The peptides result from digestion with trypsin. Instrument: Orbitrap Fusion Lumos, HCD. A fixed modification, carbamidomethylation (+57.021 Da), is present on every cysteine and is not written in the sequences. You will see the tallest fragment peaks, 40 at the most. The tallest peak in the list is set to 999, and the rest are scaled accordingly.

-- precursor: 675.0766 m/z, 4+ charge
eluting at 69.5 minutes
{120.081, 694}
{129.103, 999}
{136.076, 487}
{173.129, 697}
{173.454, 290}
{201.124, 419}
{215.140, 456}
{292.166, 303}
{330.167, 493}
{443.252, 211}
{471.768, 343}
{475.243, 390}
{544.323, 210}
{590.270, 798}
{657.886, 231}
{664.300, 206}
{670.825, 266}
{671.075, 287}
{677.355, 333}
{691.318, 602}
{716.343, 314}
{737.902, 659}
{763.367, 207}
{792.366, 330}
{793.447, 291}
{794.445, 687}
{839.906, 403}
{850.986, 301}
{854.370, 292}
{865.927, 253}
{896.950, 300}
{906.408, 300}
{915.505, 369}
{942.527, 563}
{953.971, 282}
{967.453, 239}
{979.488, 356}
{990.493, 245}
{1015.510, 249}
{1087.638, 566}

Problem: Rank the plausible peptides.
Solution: YKDDFAGGIWIHQFLNTTDYHR
Certainty: 99%
Lower-ranked matches: none close

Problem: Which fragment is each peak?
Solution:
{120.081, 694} [imm. F]
{129.103, 999} [?]
{136.076, 487} [imm. Y]
{173.129, 697} [?]
{173.454, 290} [?]
{201.124, 419} [?]
{215.140, 456} [?]
{292.166, 303} [b(2)]
{330.167, 493} [?]
{443.252, 211} [?]
{471.768, 343} [?]
{475.243, 390} [y(3)]
{544.323, 210} [?]
{590.270, 798} [y(4)]
{657.886, 231} [?]
{664.300, 206} [?]
{670.825, 266} [precursor-NH3(4+)]
{671.075, 287} [precursor-NH3(4+) 13C]
{677.355, 333} [?]
{691.318, 602} [y(5)]
{716.343, 314} [y(11)(2+)]
{737.902, 659} [?]
{763.367, 207} [?]
{792.366, 330} [y(6)]
{793.447, 291} [?]
{794.445, 687} [?]
{839.906, 403} [b(14)(2+)]
{850.986, 301} [?]
{854.370, 292} [b(8)]
{865.927, 253} [y(13)(2+)]
{896.950, 300} [?]
{906.408, 300} [y(7)]
{915.505, 369} [?]
{942.527, 563} [?]
{953.971, 282} [?]
{967.453, 239} [b(9)]
{979.488, 356} [y(16)(2+)]
{990.493, 245} [?]
{1015.510, 249} [?]
{1087.638, 566} [?]

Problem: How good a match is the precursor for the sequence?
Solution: Computed m/z 675.0766, giving 0.0 ppm error.

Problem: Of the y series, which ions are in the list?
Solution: y3, y4, y5, y6, y7, y11, y13 and y16.

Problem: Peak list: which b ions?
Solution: b2, b8, b9 and b14.

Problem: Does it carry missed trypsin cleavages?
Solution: 1 missed: after K2.